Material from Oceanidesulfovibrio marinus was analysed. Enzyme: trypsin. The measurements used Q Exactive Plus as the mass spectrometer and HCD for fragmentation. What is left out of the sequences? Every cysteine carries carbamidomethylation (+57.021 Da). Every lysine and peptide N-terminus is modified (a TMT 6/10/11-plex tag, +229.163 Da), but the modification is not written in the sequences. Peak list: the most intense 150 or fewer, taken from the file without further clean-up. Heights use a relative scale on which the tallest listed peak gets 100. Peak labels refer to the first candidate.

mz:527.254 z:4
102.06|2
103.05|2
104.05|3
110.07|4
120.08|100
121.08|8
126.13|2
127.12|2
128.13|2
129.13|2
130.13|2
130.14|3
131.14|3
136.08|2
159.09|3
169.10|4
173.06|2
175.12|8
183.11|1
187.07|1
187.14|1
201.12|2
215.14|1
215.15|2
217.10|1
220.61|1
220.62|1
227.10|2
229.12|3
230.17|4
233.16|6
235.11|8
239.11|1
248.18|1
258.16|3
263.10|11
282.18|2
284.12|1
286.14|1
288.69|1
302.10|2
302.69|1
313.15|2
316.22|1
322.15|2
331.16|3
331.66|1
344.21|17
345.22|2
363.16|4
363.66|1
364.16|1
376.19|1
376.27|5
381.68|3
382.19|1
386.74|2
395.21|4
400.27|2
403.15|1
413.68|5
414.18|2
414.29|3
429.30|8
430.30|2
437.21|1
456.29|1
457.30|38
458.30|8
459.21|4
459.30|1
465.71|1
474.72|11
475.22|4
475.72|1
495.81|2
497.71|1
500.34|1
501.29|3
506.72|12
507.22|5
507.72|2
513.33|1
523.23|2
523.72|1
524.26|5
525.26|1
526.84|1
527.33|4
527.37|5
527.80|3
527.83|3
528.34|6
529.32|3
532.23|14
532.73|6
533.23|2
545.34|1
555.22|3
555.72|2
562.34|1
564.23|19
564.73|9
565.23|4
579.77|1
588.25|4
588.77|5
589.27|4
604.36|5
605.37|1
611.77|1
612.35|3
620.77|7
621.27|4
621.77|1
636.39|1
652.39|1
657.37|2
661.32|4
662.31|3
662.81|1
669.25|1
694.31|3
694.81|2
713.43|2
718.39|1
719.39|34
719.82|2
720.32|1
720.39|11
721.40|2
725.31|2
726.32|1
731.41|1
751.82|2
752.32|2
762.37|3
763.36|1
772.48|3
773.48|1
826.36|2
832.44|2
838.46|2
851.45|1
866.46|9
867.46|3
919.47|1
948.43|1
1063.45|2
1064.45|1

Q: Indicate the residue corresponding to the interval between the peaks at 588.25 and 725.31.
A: With a residue mass of 137.06, histidine (H) matches the gap of 137.06.

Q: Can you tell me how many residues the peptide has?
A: Length: 15 residues.

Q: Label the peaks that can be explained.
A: {"120.08": "F immonium", "457.30": "b_2", "719.39": "b_4", "564.23": "y_9²⁺", "344.21": "b_1", "532.23": "y_9-CH4SO²⁺", "506.72": "y_8²⁺", "263.10": "internal-FD", "720.39": "b_4 13C", "474.72": "y_8-CH4SO²⁺", "564.73": "y_9²⁺ 13C", "866.46": "b_5", "235.11": "internal-FD-CO", "429.30": "a_2", "121.08": "F immonium 13C", "458.30": "b_2 13C", "175.12": "y_1", "620.77": "y_10²⁺", "532.73": "y_9-CH4SO²⁺ 13C", "588.77": "y_10-CH4SO²⁺", "507.22": "y_8²⁺ 13C", "524.26": "y_4-CH4SO", "604.36": "b_3", "413.68": "y_6²⁺", "395.21": "y_3-CH4SO", "110.07": "H immonium", "661.32": "y_5-CH4SO", "230.17": "tag ion", "475.22": "y_8-CH4SO²⁺ 13C", "621.27": "y_10²⁺ 13C", "565.23": "y_9²⁺ 13C2", "459.21": "y_3", "588.25": "y_4", "363.16": "y_5²⁺", "589.27": "y_10-CH4SO²⁺ 13C", "381.68": "y_6-CH4SO²⁺", "867.46": "b_5 13C", "662.31": "y_11-CH4SO²⁺", "762.37": "y_6-CH4SO", "555.22": "y_9-H2O²⁺", "331.16": "y_5-CH4SO²⁺", "694.31": "y_11²⁺", "258.16": "y_2-CH4SO", "131.14": "tag reporter", "229.12": "internal-LD", "104.05": "M immonium", "130.14": "tag reporter", "129.13": "tag reporter", "127.12": "tag reporter", "725.31": "y_5", "302.10": "internal-DGE", "126.13": "tag reporter", "414.18": "y_6²⁺ 13C", "751.82": "y_12²⁺", "322.15": "y_2", "721.40": "b_4 13C2", "130.13": "tag reporter", "555.72": "y_9-H2O²⁺ 13C", "102.06": "E immonium", "719.82": "y_12-CH4SO²⁺", "128.13": "tag reporter", "507.72": "y_8²⁺ 13C2", "533.23": "y_9-CH4SO²⁺ 13C2", "201.12": "internal-LD-CO", "752.32": "y_12²⁺ 13C", "345.22": "b_1 13C", "826.36": "y_6", "838.46": "a_5", "173.06": "internal-DG", "1063.45": "y_9-CH4SO", "694.81": "y_11²⁺ 13C", "430.30": "a_2 13C", "605.37": "b_3 13C", "239.11": "internal-TH", "475.72": "y_8-CH4SO²⁺ 13C2", "662.81": "y_11-CH4SO²⁺ 13C", "331.66": "y_5-CH4SO²⁺ 13C", "497.71": "y_8-H2O²⁺", "763.36": "y_6-CH4SO 13C", "720.32": "y_12-CH4SO²⁺ 13C", "286.14": "internal-LDG", "948.43": "y_8-CH4SO", "382.19": "y_6-CH4SO²⁺ 13C", "363.66": "y_5²⁺ 13C", "316.22": "a_1", "621.77": "y_10²⁺ 13C2", "187.07": "internal-GE", "726.32": "y_5 13C", "611.77": "y_10-H2O²⁺", "525.26": "y_4-CH4SO 13C", "459.30": "b_2 13C2", "376.19": "internal-IFD", "1064.45": "y_9-CH4SO 13C", "403.15": "internal-DGET"}

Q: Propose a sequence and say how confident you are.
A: NIFDFLDGETHEHM[Oxidation]R (very strong, 99%)

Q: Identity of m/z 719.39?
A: What appears at m/z 719.39 is b_4, namely the first 4 residues (NIFD), charge 1+.

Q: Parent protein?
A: histidine kinase (DQK91_00690, A0A6P1ZL03), residues 98 to 112.

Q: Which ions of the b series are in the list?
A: b1, b2, b3, b4 and b5.

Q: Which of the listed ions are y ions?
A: y1, y2, y3, y4, y5, y6, y8, y9, y10, y11 and y12.